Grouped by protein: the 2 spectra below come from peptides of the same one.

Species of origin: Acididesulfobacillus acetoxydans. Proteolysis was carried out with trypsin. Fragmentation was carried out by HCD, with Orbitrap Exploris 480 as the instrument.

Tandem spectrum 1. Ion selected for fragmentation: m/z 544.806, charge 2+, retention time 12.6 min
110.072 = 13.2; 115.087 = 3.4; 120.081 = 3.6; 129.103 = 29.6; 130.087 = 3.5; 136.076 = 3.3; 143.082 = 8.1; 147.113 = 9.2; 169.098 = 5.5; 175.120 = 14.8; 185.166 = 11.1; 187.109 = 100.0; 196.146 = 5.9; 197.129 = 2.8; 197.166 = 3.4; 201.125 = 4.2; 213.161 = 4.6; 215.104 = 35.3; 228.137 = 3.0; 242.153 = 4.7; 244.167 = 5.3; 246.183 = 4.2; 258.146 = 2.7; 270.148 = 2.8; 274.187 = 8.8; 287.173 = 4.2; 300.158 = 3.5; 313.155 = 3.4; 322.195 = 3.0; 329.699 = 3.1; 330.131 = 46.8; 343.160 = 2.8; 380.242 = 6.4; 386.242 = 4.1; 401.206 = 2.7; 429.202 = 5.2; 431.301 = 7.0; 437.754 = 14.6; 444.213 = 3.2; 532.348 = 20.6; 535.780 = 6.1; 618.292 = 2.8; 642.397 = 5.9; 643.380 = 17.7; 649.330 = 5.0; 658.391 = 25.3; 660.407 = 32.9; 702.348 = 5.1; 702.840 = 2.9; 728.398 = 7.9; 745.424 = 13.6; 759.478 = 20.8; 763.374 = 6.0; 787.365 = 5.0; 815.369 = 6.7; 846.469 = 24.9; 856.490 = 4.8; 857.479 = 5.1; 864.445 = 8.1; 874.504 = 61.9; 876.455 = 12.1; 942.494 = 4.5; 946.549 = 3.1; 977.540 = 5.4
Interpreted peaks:
mz,ion
129.103,y1-H2O
130.087,y1-NH3
147.113,y1
187.109,a2
215.104,b2
228.137,int. VQ
246.183,y2
287.173,int. TGK
322.195,y6-NH3^2
330.131,b3
343.160,int. DVQ
380.242,y7^2
386.242,int. TGKV
401.206,a4
429.202,b4
431.301,y4
437.754,y8^2
444.213,int. DVQT
532.348,y5
642.397,y6-H2O
643.380,y6-NH3
660.407,y6
759.478,y7
856.490,y8-H2O
857.479,y8-NH3
874.504,y8
942.494,b9
Potential peptides: {"DVDVQTGKVK": 0.99}

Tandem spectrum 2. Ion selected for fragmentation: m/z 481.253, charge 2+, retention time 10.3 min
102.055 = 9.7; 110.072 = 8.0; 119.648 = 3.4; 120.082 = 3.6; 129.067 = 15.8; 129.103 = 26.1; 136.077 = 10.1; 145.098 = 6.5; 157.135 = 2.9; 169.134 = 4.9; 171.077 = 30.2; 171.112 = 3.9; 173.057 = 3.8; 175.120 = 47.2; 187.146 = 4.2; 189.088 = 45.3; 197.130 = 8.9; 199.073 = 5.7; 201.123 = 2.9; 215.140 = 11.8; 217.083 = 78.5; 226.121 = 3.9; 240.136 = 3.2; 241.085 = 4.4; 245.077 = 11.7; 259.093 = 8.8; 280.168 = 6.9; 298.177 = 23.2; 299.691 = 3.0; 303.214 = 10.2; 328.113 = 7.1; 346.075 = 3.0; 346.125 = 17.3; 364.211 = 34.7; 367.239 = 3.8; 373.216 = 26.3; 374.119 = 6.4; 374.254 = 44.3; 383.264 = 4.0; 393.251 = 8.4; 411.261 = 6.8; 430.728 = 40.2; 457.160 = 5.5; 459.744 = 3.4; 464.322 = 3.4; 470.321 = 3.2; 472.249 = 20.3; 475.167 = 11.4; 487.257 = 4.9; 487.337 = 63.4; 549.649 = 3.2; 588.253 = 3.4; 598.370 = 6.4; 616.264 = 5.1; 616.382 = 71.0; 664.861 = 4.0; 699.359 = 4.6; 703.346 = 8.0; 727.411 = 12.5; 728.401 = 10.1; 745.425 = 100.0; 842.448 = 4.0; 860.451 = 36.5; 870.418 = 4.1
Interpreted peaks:
mz,ion
102.055,imm. E
175.120,y1
189.088,a2
199.073,b2-H2O
217.083,b2
241.085,int. EE-H2O
245.077,int. DE
259.093,int. EE
299.691,y5-H2O^2
303.214,y2
328.113,b3-H2O
346.125,b3
364.211,y6-H2O^2
373.216,y6^2
374.119,int. DEE
374.254,y3
430.728,y7^2
457.160,b4-H2O
472.249,prec-H2O^2
475.167,b4
487.337,y4
588.253,b5
598.370,y5-H2O
616.382,y5
727.411,y6-H2O
728.401,y6-NH3
745.425,y6
842.448,y7-H2O
860.451,y7
Potential peptides: {"TDEELAKR": 0.99}

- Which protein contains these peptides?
  Formate--tetrahydrofolate ligase (fhs, A0A8S0VVP6).

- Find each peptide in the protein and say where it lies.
  TDEELAKR (163-170), DVDVQTGKVK (574-583).

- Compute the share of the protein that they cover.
  covered=18; length=586 residues; coverage=3%